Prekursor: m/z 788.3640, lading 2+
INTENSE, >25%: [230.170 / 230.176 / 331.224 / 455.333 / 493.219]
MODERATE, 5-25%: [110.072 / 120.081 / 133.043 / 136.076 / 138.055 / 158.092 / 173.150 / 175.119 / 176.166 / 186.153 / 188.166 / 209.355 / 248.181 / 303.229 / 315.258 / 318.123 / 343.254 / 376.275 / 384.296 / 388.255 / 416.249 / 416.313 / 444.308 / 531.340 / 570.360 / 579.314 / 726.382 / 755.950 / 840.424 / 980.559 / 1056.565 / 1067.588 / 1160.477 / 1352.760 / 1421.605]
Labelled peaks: 175.119 [y1 +R], 493.219 [y4 +SAC(cam)], 1160.477 [y9], 416.249 [b1 +(tmt)-W], 579.314 [b2 +Y], 726.382 [b3 +F], 840.424 [b4 +N], 158.092 [y1-NH3], 318.123 [y2-NH3], 388.255 [a1], 120.081 [imm(F)], 133.043 [imm(C(cam))], 136.076 [imm(Y)], 230.170 [intact tag]
Hits: {"(tmt)-WYFNQDSAC(cam)R": "secure"}
Mods: a TMT 6/10/11-plex tag on the N-terminus and carbamidomethylation on C9 | Mass error: -0.3 ppm | Share of listed intensity explained: 41% | Cleavages seen: 6 of 9 | Protein match: HAUS augmin-like complex subunit 8 (HAUS8, Q9BT25) | Location: 346-355 | Species: Homo sapiens | Precursor neutral mass: 1574.713 Da

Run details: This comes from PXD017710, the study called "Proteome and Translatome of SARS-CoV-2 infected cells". The material is from Homo sapiens. Sample details: run type: fraction series; material: cells; fraction: 5. The proteins had been digested by trypsin. Peptides were fragmented with HCD and the spectra were recorded on Q Exactive HF.